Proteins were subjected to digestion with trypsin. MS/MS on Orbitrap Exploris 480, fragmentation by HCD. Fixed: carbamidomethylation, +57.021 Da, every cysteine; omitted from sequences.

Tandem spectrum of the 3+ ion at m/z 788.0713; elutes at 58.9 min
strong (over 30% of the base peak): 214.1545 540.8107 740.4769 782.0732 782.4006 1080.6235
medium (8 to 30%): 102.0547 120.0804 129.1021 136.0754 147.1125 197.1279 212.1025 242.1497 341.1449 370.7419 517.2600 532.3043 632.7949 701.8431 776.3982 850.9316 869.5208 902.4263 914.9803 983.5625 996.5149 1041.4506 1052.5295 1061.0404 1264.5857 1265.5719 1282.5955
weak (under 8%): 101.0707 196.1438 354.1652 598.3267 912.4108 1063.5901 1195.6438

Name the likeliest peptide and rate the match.
QIEYKEQFTDPNEPIRLNK (0.99)

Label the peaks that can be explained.
- 101.0707: a1
- 102.0547: immonium E
- 120.0804: immonium F
- 129.1021: y1-H2O
- 136.0754: immonium Y
- 147.1125: y1
- 212.1025: int PN
- 214.1545: a2
- 242.1497: b2
- 341.1449: int PNE
- 354.1652: b3-NH3
- 370.7419: y6++
- 540.8107: y9++
- 598.3267: y10++
- 632.7949: b10-H2O++
- 740.4769: y6
- 782.0732: p-H2O+++
- 782.4006: p-NH3+++
- 850.9316: y14++
- 869.5208: y7
- 902.4263: b7-NH3
- 914.9803: y15++
- 983.5625: y8
- 996.5149: y16++
- 1052.5295: y17-NH3++
- 1061.0404: y17++
- 1063.5901: y9-NH3
- 1080.6235: y9
- 1195.6438: y10
- 1264.5857: b10-H2O
- 1265.5719: b10-NH3
- 1282.5955: b10